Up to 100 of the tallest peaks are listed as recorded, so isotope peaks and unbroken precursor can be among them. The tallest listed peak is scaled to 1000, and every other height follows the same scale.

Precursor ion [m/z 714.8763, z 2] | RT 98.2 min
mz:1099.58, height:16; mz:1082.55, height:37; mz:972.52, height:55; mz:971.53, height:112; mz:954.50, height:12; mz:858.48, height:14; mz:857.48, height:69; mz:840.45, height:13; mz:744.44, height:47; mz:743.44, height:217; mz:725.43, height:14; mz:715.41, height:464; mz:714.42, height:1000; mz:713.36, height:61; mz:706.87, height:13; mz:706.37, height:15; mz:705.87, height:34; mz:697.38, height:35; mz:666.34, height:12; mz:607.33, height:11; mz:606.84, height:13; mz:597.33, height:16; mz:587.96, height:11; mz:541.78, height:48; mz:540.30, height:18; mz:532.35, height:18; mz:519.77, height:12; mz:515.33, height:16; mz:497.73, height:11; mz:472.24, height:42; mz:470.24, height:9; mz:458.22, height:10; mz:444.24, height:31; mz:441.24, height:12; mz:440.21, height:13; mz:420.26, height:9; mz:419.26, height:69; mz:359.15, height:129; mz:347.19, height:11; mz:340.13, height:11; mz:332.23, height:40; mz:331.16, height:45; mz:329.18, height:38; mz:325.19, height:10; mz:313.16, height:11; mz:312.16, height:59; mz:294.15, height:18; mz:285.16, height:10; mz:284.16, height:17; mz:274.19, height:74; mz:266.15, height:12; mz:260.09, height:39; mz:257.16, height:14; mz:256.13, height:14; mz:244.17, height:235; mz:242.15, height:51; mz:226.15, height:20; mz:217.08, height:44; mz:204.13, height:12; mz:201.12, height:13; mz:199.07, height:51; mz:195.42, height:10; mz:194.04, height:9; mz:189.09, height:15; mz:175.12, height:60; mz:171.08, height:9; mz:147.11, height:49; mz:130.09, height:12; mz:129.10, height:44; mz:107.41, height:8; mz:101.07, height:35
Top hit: ESLQNNPNLSK(cam)K (prob. 75%); alternatively another sequence or form (prob. 25%)
Observed mass: 1427.738 Da
Assigned peaks:
* 743.44 = y6
* 971.53 = y8
* 857.48 = y7
* 419.26 = y3
* 312.16 = b3-H2O
* 972.52 = y8 iso1
* 199.07 = b2-H2O
* 242.15 = int. LQ
* 147.11 = y1
* 541.78 = y9-NH3^2+
* 744.44 = y6 iso1
* 129.10 = y1-H2O
* 217.08 = b2
* 332.23 = y2
* 329.18 = int. SLQ
* 101.07 = imm. Q
* 705.87 = precursor-H2O^2+
* 532.35 = y4
* 597.33 = int. PNLSK(cam)
* 1099.58 = y9
* 189.09 = a2
* 706.37 = precursor-H2O^2+ iso1
* 858.48 = y7 iso1
* 725.43 = y6-H2O
* 440.21 = b4-H2O
* 840.45 = y7-NH3
* 201.12 = int. SL
* 606.84 = y10^2+
* 706.87 = precursor-H2O^2+ iso2
* 130.09 = y1-NH3
* 954.50 = y8-NH3
* 607.33 = y10^2+ iso1
* 313.16 = b3-H2O iso1
* 325.19 = int. PNL
* 458.22 = b4
* 420.26 = y3 iso1
* 470.24 = int. LQNN

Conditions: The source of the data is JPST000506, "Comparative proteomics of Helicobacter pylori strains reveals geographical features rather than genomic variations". Sample details: organism: Helicobacter pylori. The protease here was trypsin.